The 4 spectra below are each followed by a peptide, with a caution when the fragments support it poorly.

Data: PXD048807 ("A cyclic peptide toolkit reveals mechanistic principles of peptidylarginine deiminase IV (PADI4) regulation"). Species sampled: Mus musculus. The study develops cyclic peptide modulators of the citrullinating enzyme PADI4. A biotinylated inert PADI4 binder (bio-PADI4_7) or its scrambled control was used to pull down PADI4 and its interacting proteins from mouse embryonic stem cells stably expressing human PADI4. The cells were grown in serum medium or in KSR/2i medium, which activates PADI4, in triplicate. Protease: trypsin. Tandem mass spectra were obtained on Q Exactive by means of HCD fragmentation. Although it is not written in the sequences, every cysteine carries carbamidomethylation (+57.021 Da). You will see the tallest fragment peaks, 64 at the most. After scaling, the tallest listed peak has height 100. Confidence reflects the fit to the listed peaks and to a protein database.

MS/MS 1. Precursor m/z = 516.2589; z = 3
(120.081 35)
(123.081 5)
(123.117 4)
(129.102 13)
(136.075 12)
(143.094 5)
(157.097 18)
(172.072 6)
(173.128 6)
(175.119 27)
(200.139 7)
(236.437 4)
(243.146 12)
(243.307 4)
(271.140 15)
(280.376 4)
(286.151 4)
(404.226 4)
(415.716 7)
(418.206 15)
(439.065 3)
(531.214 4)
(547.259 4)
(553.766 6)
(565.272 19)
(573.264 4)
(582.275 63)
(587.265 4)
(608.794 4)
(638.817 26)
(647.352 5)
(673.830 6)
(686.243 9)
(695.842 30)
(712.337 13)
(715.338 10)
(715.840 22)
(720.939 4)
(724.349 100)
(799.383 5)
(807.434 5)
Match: no peptide assigned
Measured neutral mass: 1545.755 Da

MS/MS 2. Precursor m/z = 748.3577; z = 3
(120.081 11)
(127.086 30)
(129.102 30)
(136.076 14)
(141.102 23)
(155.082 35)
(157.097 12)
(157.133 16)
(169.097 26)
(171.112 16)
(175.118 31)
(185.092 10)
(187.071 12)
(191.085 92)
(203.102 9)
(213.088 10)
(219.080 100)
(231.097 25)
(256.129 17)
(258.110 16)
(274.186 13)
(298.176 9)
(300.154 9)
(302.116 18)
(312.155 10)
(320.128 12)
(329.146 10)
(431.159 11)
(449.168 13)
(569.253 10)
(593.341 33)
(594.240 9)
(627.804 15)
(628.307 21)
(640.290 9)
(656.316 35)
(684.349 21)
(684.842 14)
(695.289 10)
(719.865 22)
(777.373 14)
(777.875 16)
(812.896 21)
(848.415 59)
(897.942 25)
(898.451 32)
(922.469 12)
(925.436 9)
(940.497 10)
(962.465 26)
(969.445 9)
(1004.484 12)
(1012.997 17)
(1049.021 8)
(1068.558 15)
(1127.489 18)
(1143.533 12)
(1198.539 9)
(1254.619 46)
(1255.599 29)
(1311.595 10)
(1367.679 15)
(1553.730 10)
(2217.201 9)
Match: M(+15.99)ATEVAADALGEEW(+31.99)KGYVVR (prob. 0.90)
Formula: C97H151N25O34S | Calculated monoisotopic mass: 2242.0576 Da | Precursor error: -2.8 ppm | Backbone bonds with an ion: 13 of 19 | Measured neutral mass: 2242.051 Da
Peak annotations: 219.080 b2, 191.085 a2, 848.415 y15(2+), 1254.619 y10, 155.082 b2-64, 593.341 y5, 898.451 y16(2+) M+1, 175.118 y1, 962.465 y17(2+), 897.942 y16(2+), 231.097 int(TE), 719.865 y12(2+), 628.307 y10(2+) M+1, 684.349 y11(2+), 812.896 y14(2+), 302.116 b3-18, 1012.997 y18(2+), 256.129 b3-64, 777.875 y13(2+) M+1, 171.112 int(VA), 1367.679 y11, 627.804 y10(2+), 1068.558 y8, 136.076 Imm-Y, 777.373 y13(2+), 274.186 y2, 449.168 b4, 1004.484 y18-17(2+), 922.469 y7-17, 320.128 b3, 187.071 int(AD), 431.159 b4-18, 329.146 int(AADA), 1553.730 y13, 300.154 int(EVA), 203.102 int(TE-28)

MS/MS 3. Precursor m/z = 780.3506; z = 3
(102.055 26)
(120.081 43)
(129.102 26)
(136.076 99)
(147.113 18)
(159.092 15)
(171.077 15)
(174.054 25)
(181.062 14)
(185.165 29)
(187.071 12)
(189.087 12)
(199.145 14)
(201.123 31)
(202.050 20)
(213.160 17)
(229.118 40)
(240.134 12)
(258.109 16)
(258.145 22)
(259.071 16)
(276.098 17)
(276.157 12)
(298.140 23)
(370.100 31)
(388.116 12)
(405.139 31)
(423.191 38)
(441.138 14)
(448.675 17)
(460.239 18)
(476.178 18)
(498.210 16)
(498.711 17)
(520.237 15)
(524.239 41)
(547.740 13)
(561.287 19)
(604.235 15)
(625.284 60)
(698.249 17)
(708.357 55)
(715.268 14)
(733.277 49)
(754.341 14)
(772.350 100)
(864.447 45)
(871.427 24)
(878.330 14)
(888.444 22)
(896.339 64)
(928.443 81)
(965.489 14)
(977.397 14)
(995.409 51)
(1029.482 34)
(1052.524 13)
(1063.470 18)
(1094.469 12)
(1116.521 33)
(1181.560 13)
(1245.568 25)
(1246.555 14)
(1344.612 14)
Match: W(+31.99)GEAGAEYVVESTGVFTTM(+15.99)EK (prob. 0.90)
Formula: C102H151N23O38S | Calculated monoisotopic mass: 2338.0311 Da | Precursor error: -0.5 ppm | Backbone bonds with an ion: 18 of 20 | Measured neutral mass: 2338.030 Da
Peak annotations: 772.350 y6, 136.076 Imm-Y, 928.443 y8, 896.339 b8, 625.284 y5, 708.357 y6-64, 995.409 b9, 733.277 b7, 864.447 y8-64, 120.081 Imm-F, 524.239 y4, 229.118 int(VE), 423.191 y3, 1029.482 y9, 1116.521 y10, 201.123 int(VE-28), 405.139 b3, 102.055 Imm-E, 129.102 y1-18, 1245.568 y11, 871.427 y7, 258.145 y2-18, 561.287 y5-64, 476.178 b4, 147.113 y1, 460.239 y4-64, 276.098 b2, 258.109 int(GEA), 604.235 b6, 159.092 Imm-W, 171.077 int(ST-18), 715.268 b7-18, 878.330 b8-18, 977.397 b9-18, 754.341 y6-18, 965.489 y9-64, 1344.612 y12, 199.145 int(VV), 1181.560 y11-64, 1052.524 y10-64, 189.087 int(ST), 187.071 int(GE), 1094.469 b10, 276.157 y2

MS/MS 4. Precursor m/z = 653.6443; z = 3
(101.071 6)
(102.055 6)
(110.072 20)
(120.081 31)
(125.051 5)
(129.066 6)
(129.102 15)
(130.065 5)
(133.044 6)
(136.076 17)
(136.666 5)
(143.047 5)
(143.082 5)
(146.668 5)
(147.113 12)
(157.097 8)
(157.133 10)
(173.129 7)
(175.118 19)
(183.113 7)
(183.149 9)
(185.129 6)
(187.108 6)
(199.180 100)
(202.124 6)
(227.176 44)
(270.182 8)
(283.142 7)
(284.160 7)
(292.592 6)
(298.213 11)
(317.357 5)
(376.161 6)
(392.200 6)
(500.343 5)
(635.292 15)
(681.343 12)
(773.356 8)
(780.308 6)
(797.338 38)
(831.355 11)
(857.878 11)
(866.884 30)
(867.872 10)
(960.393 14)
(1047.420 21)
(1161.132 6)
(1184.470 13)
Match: LLAAGTFTHSYPFCW(+31.99)R (prob. 0.40)
Measured neutral mass: 1957.911 Da
Peak annotations: 199.180 a2, 227.176 b2, 797.338 y5, 120.081 Imm-F, 866.884 y14(2+), 1047.420 y7, 110.072 Imm-H, 175.118 y1, 136.076 Imm-Y, 960.393 y6, 857.878 y14-18(2+), 831.355 y13(2+), 298.213 b3, 157.133 int(LA-28), 376.161 y2-17, 101.071 int(AG-28), 129.066 int(AG), 185.129 int(LA), 780.308 y5-17, 133.044 Imm-C(cam), 143.082 int(AA)